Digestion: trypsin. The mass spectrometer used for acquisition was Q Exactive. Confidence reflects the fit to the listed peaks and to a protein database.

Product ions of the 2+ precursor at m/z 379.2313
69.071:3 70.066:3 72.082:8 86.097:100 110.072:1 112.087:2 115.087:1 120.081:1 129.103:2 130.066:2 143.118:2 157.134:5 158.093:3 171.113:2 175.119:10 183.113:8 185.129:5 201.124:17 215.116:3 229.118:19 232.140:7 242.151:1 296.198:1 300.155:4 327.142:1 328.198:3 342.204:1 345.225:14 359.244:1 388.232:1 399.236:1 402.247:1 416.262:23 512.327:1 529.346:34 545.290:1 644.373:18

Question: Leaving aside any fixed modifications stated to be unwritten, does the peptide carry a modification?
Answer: No, none to report.

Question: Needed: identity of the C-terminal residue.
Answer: The residue is arginine (R).

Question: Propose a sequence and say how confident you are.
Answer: {"IDLALGR": "99%"}

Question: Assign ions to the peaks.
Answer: 175.119: y1, 232.140: y2, 345.225: y3, 416.262: y4, 529.346: y5, 644.373: y6, 229.118: b2, 342.204: b3, 158.093: y1-NH3, 215.116: y2-NH3, 328.198: y3-NH3, 399.236: y4-NH3, 201.124: a2, 143.118: int LG-CO, 157.134: int LA-CO, 171.113: int LG, 185.129: int LA, 242.151: int ALG, 300.155: int DLA, 86.097: immonium L/I, 112.087: immonium R-NH3

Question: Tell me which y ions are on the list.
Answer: y1, y2, y3, y4, y5 and y6.

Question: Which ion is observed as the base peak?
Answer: The ion immonium L/I gives the peak at m/z 86.097; it corresponds to the immonium ion of leucine or isoleucine.

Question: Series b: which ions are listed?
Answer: b2 and b3.